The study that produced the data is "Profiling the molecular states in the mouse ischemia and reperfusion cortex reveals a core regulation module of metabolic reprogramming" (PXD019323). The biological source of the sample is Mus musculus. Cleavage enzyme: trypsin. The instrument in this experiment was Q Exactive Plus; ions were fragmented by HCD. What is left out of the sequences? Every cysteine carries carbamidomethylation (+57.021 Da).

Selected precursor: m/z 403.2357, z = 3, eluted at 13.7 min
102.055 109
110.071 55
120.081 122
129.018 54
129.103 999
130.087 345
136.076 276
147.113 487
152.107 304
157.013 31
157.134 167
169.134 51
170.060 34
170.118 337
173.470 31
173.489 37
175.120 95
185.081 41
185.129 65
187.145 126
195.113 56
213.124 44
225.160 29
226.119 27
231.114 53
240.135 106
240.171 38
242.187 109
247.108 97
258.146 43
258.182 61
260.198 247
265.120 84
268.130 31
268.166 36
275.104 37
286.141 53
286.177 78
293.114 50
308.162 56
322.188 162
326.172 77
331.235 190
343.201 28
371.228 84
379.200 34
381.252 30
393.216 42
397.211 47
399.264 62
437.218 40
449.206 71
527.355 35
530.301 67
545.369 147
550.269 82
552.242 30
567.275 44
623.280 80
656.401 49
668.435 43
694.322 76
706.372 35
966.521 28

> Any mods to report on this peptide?
Yes - hydroxyisobutyrylation on K6.

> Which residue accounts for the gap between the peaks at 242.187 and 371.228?
Here the gap is 129.041, a match for glutamate (E) with its residue mass of 129.043.

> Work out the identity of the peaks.
y1: 147.11
y2: 260.20
y3: 331.24
y4: 545.37
y7: 966.52
b2: 242.19
b3: 371.23
y1-H2O: 129.10
y1-NH3: 130.09
y4-H2O: 527.36
y5-H2O: 656.40
b2-NH3: 225.16
K(+86.04)AL internal: 399.26
immonium E: 102.06
immonium Y: 136.08

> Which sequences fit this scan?
1) LKEYEK(+86.04)ALK - 90%

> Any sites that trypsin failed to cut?
1 left uncut: after K2.

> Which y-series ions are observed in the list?
y1, y2, y3, y4 and y7.